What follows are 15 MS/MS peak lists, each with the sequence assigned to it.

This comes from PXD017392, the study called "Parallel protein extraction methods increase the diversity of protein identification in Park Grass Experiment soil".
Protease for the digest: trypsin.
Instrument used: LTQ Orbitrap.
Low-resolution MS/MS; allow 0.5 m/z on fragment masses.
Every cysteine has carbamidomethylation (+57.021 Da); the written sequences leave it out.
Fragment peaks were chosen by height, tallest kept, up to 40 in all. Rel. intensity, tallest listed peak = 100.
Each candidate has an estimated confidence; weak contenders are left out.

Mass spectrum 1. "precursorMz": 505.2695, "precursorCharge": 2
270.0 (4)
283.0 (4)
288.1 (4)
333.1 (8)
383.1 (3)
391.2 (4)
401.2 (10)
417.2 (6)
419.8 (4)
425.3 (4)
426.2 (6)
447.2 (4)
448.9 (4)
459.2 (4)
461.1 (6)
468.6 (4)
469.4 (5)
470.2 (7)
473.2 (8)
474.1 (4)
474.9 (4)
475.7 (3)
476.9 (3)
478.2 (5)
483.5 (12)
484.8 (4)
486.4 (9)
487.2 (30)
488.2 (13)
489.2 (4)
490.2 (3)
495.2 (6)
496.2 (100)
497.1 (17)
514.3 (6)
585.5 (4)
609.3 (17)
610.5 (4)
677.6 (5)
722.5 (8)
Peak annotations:
  333.1 y3
  609.3 y5
  288.1 b3
  401.2 b4
  514.3 b5
  478.2 y4-H2O
  383.1 b4-H2O
Possible sequences:
#1 ASELLYTGR, probability 0.99

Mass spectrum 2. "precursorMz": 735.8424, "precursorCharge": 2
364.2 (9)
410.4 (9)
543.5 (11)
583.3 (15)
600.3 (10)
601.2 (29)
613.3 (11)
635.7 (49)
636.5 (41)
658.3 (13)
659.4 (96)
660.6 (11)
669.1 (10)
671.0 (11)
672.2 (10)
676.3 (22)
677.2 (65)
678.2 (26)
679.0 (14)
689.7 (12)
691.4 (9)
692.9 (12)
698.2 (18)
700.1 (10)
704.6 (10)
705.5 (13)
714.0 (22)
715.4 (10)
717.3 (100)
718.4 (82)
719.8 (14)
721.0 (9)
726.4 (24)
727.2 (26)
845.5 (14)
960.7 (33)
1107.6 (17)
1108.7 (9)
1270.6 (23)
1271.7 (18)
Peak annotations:
  583.3 y5
  698.2 y6
  845.5 y7
  960.7 y8
  1107.6 y9
  1270.6 y10
  635.7 y10(2+)
  364.2 b3
  727.2 parent-H2O(2+)
  1108.7 y9 isotope
  1271.7 y10 isotope
Possible sequences:
#1 SIYFDFDSYSVK, probability 0.99

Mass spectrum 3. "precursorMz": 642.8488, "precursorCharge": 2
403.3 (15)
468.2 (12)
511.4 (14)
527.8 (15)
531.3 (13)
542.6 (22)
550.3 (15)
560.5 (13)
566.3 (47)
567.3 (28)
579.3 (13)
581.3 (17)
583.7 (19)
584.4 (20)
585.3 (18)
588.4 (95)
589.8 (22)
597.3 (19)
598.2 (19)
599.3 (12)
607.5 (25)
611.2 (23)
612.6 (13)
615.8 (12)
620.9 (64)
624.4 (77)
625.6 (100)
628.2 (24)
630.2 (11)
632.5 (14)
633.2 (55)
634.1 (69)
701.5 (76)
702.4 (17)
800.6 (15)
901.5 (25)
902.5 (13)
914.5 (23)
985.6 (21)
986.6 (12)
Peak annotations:
  403.3 y3
  531.3 y4
  588.4 y5
  701.5 y6
  800.6 y7
  914.5 y8
  985.6 y9
  584.4 b6
  468.2 b5-NH3
  566.3 b6-H2O
  634.1 parent-H2O(2+)
  702.4 y6 isotope
  986.6 y9 isotope
Possible sequences:
#1 EAVANVIGQLDR, probability 0.99

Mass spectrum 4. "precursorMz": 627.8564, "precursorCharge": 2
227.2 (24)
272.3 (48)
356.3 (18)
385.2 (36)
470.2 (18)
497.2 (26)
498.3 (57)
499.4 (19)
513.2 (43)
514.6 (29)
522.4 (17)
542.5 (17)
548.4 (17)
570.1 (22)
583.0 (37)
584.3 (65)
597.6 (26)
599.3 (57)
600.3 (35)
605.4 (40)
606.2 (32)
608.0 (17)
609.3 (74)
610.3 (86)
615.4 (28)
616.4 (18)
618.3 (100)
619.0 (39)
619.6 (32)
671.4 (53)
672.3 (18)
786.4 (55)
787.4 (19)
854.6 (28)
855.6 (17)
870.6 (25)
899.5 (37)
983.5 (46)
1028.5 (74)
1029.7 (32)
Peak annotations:
  272.3 y2
  385.2 y3
  513.2 y4
  584.3 y5
  671.4 y6
  786.4 y7
  899.5 y8
  1028.5 y9
  514.6 y9(2+)
  227.2 b2
  356.3 b3
  983.5 b9
  619.0 parent-H2O(2+)
  672.3 y6 isotope
  787.4 y7 isotope
  1029.7 y9 isotope
Possible sequences:
#1 LIELDSAQLPR, probability 0.99

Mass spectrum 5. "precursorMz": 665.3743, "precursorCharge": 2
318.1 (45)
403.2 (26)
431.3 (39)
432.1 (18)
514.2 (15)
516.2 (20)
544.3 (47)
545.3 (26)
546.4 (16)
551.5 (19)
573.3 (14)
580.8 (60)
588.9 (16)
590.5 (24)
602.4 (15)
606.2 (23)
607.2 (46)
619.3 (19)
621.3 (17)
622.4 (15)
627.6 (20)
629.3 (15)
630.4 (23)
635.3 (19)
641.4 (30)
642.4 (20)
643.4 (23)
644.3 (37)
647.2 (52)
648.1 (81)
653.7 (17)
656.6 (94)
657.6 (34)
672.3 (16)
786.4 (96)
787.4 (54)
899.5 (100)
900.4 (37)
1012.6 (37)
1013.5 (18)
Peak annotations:
  672.3 y6
  786.4 y7
  899.5 y8
  1012.6 y9
  580.8 y10(2+)
  318.1 b3
  431.3 b4
  544.3 b5
  641.4 b6-NH3
  403.2 a4
  630.4 a6
  656.6 parent-H2O(2+)
  787.4 y7 isotope
  900.4 y8 isotope
  1013.5 y9 isotope
Possible sequences:
#1 GLFIINPEGELK, probability 0.90

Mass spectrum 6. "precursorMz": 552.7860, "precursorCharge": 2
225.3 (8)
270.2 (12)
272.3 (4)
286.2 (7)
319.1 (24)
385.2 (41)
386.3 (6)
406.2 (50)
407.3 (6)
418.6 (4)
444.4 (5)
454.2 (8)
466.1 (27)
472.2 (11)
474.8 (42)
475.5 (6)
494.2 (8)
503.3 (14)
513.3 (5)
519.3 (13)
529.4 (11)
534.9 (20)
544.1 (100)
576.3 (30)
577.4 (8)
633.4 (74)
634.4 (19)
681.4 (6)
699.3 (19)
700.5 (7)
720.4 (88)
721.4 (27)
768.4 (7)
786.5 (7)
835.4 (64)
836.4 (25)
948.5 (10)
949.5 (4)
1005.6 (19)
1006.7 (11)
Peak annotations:
  319.1 y3
  406.2 y4
  519.3 y5
  576.3 y6
  633.4 y7
  720.4 y8
  835.4 y9
  418.6 y9(2+)
  948.5 y10
  474.8 y10(2+)
  1005.6 y11
  503.3 y11(2+)
  270.2 b3
  385.2 b4
  472.2 b5
  699.3 b8
  786.5 b9
  454.2 b5-H2O
  681.4 b8-H2O
  768.4 b9-H2O
  444.4 a5
  544.1 parent-H2O(2+)
  386.3 b4 isotope
  407.3 y4 isotope
  577.4 y6 isotope
  634.4 y7 isotope
  721.4 y8 isotope
  836.4 y9 isotope
  949.5 y10 isotope
  1006.7 y11 isotope
Possible sequences:
#1 VGLDSGGLSGSR, probability 0.99

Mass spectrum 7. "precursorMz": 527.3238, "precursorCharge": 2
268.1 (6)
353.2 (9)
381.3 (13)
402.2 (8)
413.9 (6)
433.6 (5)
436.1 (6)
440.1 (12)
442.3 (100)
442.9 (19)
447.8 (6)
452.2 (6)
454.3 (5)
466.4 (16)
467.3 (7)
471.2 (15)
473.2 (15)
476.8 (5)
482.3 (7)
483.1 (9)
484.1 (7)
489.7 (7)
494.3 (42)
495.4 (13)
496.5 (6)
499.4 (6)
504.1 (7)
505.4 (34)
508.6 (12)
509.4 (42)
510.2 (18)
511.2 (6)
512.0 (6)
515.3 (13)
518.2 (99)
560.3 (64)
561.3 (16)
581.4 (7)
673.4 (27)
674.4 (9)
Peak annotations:
  402.2 y3
  473.2 y4
  560.3 y5
  673.4 y6
  442.3 y8(2+)
  268.1 b3
  381.3 b4
  494.3 b5
  581.4 b6
  353.2 a4
  466.4 a5
  518.2 parent-H2O(2+)
  495.4 b5 isotope
  561.3 y5 isotope
  674.4 y6 isotope
Possible sequences:
#1 LGPLISAVQR, probability 0.99

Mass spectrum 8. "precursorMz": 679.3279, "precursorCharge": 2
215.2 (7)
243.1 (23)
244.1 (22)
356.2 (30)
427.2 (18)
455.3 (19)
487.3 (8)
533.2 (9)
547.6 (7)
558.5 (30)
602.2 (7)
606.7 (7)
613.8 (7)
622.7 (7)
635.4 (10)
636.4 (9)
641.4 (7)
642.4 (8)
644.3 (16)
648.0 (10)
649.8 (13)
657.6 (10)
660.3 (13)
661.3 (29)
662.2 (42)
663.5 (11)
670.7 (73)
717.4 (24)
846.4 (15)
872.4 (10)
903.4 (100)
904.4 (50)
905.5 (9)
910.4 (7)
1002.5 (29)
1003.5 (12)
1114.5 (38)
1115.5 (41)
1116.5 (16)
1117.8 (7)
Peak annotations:
  244.1 y2
  487.3 y5
  602.2 y6
  717.4 y7
  846.4 y8
  903.4 y9
  1002.5 y10
  1115.5 y11
  558.5 y11(2+)
  622.7 y12(2+)
  243.1 b2
  356.2 b3
  455.3 b4
  641.4 b6
  1114.5 b11
  613.8 y12-H2O(2+)
  215.2 a2
  427.2 a4
  670.7 parent-H2O(2+)
  904.4 y9 isotope
  1003.5 y10 isotope
  1116.5 y11 isotope
Possible sequences:
#1 LELVGEDDAGDPK, probability 0.99

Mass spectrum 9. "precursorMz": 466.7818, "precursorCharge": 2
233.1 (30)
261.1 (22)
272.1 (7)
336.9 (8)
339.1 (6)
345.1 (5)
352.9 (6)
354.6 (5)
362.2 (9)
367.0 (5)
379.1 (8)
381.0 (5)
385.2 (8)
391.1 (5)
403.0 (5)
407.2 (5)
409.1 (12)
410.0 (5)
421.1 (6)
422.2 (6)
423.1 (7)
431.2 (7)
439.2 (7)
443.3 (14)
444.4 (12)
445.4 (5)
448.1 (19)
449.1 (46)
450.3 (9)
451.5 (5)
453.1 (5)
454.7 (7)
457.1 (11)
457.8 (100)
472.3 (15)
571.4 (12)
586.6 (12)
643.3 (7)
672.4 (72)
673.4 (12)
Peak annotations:
  272.1 y2
  385.2 y3
  472.3 y4
  571.4 y5
  672.4 y6
  261.1 b2
  362.2 b3
  443.3 b4-H2O
  643.3 b6-H2O
  233.1 a2
  457.8 parent-H2O(2+)
  673.4 y6 isotope
Possible sequences:
#1 FITVSLPR, probability 0.99

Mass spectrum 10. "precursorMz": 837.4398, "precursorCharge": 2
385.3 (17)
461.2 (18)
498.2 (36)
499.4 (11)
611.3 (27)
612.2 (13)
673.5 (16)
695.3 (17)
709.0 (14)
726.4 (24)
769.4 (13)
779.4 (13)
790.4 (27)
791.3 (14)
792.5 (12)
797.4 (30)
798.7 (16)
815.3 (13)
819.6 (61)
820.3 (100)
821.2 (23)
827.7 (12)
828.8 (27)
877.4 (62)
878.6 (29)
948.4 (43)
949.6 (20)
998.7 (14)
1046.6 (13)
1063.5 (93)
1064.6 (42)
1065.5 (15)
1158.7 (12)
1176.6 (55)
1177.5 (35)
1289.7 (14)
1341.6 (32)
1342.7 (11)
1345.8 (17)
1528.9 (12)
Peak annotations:
  461.2 y5
  790.4 y8
  877.4 y9
  948.4 y10
  1063.5 y11
  1176.6 y12
  1289.7 y13
  385.3 b4
  498.2 b5
  611.3 b6
  726.4 b7
  797.4 b8
  1341.6 b14
  779.4 b8-H2O
  769.4 a8
  499.4 b5 isotope
  612.2 b6 isotope
  791.3 y8 isotope
  878.6 y9 isotope
  949.6 y10 isotope
  1064.6 y11 isotope
  1177.5 y12 isotope
  1342.7 b14 isotope
Possible sequences:
#1 LAAEIIDASNNTGASVK, probability 0.99

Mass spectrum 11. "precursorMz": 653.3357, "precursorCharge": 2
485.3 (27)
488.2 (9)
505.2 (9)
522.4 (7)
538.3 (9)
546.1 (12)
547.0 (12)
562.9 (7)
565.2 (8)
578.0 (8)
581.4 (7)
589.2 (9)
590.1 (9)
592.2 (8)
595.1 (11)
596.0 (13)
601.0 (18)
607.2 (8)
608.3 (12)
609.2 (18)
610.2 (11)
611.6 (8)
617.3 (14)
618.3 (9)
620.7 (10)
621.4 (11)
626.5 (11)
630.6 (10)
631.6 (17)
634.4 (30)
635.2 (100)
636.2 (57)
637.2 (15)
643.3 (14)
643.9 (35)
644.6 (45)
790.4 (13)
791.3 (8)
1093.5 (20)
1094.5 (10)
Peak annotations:
  488.2 y4
  790.4 y7
  1093.5 y10
  617.3 b6
  644.6 parent-H2O(2+)
  791.3 y7 isotope
  1094.5 y10 isotope
Possible sequences:
#1 LVDSTTNSELAR, probability 0.90

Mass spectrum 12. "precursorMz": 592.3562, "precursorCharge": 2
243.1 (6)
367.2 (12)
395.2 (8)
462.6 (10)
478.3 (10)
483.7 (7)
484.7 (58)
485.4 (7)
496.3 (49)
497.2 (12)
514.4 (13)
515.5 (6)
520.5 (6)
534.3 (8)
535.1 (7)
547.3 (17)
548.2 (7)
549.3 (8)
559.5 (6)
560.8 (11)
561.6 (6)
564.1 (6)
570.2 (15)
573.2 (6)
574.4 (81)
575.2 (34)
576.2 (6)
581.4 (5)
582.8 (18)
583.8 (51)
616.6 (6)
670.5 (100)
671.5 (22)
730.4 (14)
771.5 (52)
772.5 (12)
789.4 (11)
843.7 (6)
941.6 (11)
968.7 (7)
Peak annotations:
  573.2 y5
  670.5 y6
  771.5 y7
  941.6 y9
  243.1 b2
  514.4 b5
  395.2 b4-H2O
  496.3 b5-H2O
  583.8 parent-H2O(2+)
  497.2 b5-H2O isotope
  671.5 y6 isotope
  772.5 y7 isotope
Possible sequences:
#1 ELGLTPLATIR, probability 0.90

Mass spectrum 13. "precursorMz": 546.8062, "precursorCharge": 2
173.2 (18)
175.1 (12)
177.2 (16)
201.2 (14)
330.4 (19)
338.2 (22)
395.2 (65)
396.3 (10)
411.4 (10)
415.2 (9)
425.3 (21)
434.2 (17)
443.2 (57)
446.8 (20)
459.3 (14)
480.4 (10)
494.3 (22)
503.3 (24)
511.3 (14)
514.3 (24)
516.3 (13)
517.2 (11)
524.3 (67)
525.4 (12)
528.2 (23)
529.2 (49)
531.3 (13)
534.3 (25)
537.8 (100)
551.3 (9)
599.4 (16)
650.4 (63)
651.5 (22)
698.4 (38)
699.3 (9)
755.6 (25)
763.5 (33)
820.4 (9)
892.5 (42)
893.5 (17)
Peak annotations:
  175.1 y1
  338.2 y2
  395.2 y3
  494.3 y4
  551.3 y5
  650.4 y6
  763.5 y7
  892.5 y8
  446.8 y8(2+)
  503.3 y9(2+)
  201.2 b2
  443.2 b4
  599.4 b6
  698.4 b7
  755.6 b8
  534.3 y5-NH3
  425.3 b4-H2O
  524.3 b5-H2O
  173.2 a2
  415.2 a4
  514.3 a5
  537.8 parent-H2O(2+)
  396.3 y3 isotope
  525.4 b5-H2O isotope
  651.5 y6 isotope
  699.3 b7 isotope
  893.5 y8 isotope
Possible sequences:
#1 SLELVGVGYR, probability 0.99

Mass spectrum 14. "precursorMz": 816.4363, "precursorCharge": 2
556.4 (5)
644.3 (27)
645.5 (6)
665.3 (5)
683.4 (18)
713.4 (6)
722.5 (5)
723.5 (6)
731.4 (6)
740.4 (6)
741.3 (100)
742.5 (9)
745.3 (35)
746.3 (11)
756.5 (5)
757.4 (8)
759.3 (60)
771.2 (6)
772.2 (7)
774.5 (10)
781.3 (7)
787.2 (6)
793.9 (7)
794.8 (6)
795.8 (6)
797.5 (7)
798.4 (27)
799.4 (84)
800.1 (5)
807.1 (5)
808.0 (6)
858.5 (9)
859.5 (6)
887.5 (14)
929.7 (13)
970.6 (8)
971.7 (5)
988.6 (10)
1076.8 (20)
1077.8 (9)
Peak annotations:
  644.3 y6
  745.3 y7
  858.5 y8
  929.7 y9
  1076.8 y10
  556.4 b5
  774.5 b7
  887.5 b8
  988.6 b9
  756.5 b7-H2O
  970.6 b9-H2O
  645.5 y6 isotope
  746.3 y7 isotope
  971.7 b9-H2O isotope
  1077.8 y10 isotope
Possible sequences:
#1 IDDLVFAITPDASVR, probability 0.90

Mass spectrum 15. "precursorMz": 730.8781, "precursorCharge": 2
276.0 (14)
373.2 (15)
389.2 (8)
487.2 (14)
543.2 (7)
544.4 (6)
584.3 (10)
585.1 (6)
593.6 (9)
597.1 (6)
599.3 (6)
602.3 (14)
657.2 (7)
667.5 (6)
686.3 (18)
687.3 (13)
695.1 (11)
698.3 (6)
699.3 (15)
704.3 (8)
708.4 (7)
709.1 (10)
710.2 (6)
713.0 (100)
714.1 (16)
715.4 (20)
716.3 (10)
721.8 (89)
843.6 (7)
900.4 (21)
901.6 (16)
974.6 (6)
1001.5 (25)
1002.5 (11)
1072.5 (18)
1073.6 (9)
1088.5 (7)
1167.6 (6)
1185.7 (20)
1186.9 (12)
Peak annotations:
  373.2 y3
  487.2 y4
  602.3 y5
  715.4 y6
  843.6 y7
  900.4 y8
  1001.5 y9
  1072.5 y10
  593.6 y11(2+)
  657.2 y12(2+)
  389.2 b3
  974.6 b9
  1088.5 b10
  698.3 y6-NH3
  543.2 b5-H2O
  276.0 b2 or y2
  584.3 y5-H2O or y11-H2O(2+)
  1185.7 y11 or b11
  721.8 parent-H2O(2+)
  716.3 y6 isotope
  901.6 y8 isotope
  1002.5 y9 isotope
  1073.6 y10 isotope
Possible sequences:
#1 FQLATGQLDNPTR, probability 0.99